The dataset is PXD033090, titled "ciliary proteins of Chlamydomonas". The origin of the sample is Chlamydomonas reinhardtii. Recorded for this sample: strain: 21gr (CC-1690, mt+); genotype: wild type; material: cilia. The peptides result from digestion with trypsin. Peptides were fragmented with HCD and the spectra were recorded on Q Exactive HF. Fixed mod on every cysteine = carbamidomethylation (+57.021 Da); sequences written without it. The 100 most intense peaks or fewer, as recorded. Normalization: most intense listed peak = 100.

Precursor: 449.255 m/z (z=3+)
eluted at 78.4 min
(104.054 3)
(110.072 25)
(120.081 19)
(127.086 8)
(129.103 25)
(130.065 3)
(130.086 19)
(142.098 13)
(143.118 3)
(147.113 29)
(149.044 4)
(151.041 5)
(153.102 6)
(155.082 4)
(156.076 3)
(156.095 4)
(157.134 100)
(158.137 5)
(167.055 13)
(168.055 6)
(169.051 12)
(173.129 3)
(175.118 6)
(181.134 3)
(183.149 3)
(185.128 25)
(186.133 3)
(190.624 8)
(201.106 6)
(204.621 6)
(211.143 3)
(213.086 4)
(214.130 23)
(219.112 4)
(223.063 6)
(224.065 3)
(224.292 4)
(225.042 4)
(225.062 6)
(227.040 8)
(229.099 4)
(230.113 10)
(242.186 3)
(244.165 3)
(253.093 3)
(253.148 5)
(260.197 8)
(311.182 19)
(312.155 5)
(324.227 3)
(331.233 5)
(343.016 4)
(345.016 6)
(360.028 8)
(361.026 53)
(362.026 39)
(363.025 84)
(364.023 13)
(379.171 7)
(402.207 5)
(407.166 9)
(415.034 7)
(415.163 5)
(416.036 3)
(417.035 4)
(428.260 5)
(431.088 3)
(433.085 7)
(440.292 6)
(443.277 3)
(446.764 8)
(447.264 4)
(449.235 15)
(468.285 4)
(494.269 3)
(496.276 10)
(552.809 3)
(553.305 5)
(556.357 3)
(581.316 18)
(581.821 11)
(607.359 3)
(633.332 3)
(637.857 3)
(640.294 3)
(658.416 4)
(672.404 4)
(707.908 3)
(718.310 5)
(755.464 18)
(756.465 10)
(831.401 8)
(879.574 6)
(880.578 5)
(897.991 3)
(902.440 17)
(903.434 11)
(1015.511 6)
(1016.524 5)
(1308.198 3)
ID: ALGPDHPDVLAIK
Match confidence: confident
Modified residues: none
Intensity explained: 38%
Bonds covered: 10 of 12
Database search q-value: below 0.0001
Protein's organism: Chlamydomonas reinhardtii
Explained peaks: 110.072 Imm-H, 129.103 y1-H2O, 130.086 y1-NH3, 147.113 y1, 157.134 a2, 158.137 a2 M+1, 185.128 b2, 186.133 b2 M+1, 242.186 y2-H2O, 260.197 y2, 312.155 PDV internal, 331.233 y3, 407.166 GPDH internal, 446.764 y8^2, 447.264 y8^2 M+1, 496.276 PDVLA internal, 552.809 y10^2, 581.316 y11^2, 581.821 y11^2 M+1, 637.857 y12^2, 658.416 y6, 755.464 y7, 756.465 y7 M+1, 902.440 b9, 1015.511 b10